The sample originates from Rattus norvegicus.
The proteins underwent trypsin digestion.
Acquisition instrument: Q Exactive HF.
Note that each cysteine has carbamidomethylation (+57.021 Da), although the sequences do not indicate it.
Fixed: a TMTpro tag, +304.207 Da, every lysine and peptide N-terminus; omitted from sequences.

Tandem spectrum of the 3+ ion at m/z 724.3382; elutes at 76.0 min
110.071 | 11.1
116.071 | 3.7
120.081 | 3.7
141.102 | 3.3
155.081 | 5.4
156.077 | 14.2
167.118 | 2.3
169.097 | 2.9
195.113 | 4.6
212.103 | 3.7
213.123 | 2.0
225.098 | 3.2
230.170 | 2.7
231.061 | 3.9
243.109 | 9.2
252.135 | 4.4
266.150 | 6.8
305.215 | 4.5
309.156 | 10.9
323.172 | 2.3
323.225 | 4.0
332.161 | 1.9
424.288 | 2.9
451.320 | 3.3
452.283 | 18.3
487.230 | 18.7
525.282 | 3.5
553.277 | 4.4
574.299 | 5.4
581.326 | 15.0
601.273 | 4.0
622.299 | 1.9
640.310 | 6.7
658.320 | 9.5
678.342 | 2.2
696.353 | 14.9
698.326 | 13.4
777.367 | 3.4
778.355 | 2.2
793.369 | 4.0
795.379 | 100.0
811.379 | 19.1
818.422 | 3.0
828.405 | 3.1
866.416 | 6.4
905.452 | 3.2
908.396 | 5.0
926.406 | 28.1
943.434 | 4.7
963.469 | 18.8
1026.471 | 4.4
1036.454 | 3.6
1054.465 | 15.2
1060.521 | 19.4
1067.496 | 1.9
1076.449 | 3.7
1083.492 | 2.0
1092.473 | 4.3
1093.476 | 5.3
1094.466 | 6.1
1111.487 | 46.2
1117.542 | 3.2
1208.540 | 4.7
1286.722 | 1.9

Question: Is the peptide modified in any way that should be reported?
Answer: No reportable modification.

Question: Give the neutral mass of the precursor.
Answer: Applying (m/z − 1.00728) × 3 yields 2169.993 Da.

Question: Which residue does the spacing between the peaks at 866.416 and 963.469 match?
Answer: The peaks are 97.053 apart, matching proline (P) with residue mass 97.053.

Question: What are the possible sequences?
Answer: {"FEDDDQGPPAPPNPFSH": 0.99}

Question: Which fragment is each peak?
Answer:
mz,ion
110.071,imm. H
120.081,imm. F
141.102,internal PA-CO
155.081,internal GP
156.077,y1
167.118,internal PP-CO
169.097,internal PA
195.113,internal PP
212.103,internal PN
225.098,y2-H2O
231.061,internal DD
243.109,y2
252.135,internal GPP
266.150,internal PPA
305.215,cleaved tag
309.156,internal PPN
323.172,internal GPPA
332.161,internal PFS
424.288,a1
452.283,b1
487.230,y4
553.277,internal PPNPF
574.299,internal PPAPPN
581.326,b2
601.273,y5
640.310,internal PPNPFS
678.342,b3-H2O
696.353,b3
698.326,y6
777.367,y7-H2O
778.355,y7-NH3
793.369,b4-H2O
795.379,y7
811.379,b4
866.416,y8
908.396,b5-H2O
926.406,b5
963.469,y9
1026.471,a6
1036.454,b6-H2O
1054.465,b6
1060.521,y10
1083.492,a7
1093.476,b7-H2O
1094.466,b7-NH3
1111.487,b7
1117.542,y11
1208.540,b8

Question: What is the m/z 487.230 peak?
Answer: The ion y4 gives the peak at m/z 487.230; it corresponds to the last 4 residues (PFSH), charge 1+.

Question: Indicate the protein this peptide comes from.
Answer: Gamma-adducin (Add3, Q62847), residues 540 to 556.

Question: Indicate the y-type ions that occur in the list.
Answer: y1, y2, y4, y5, y6, y7, y8, y9, y10 and y11.

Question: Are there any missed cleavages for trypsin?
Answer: The peptide contains none.